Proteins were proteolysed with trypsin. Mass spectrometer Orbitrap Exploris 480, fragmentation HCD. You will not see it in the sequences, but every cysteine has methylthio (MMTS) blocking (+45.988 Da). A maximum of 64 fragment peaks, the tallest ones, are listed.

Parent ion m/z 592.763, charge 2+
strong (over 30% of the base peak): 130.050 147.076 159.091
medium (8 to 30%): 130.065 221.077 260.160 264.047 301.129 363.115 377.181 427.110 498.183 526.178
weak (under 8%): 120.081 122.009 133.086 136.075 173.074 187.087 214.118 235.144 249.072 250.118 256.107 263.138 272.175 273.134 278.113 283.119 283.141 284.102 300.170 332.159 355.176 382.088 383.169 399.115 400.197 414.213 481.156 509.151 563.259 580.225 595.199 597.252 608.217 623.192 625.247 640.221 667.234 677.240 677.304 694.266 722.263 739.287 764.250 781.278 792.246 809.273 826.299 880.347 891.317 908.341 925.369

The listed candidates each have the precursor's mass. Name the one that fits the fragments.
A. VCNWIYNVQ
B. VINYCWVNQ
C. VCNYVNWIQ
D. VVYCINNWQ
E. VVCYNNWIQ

C, that is, VCNYVNWIQ.

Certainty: 99%
Fragment matches:
y1-17: 130.050
immonium Y: 136.075
y1: 147.076
immonium W: 159.091
int. VN: 214.118
a2: 221.077
int. YV-28: 235.144
b2: 249.072
int. NY-28: 250.118
y2: 260.160
int. YV: 263.138
int. CN: 264.047
int. WI-28: 272.175
int. NW-28: 273.134
int. NY: 278.113
int. WI: 300.170
int. NW: 301.129
b3: 363.115
int. NYV: 377.181
int. VNW: 400.197
int. NWI: 414.213
int. CNY: 427.110
a4: 498.183
b4-17: 509.151
b4: 526.178
int. YVNW: 563.259
a5: 597.252
b5-17: 608.217
b5: 625.247
b6-17: 722.263
b6: 739.287
b7-17: 908.341
b7: 925.369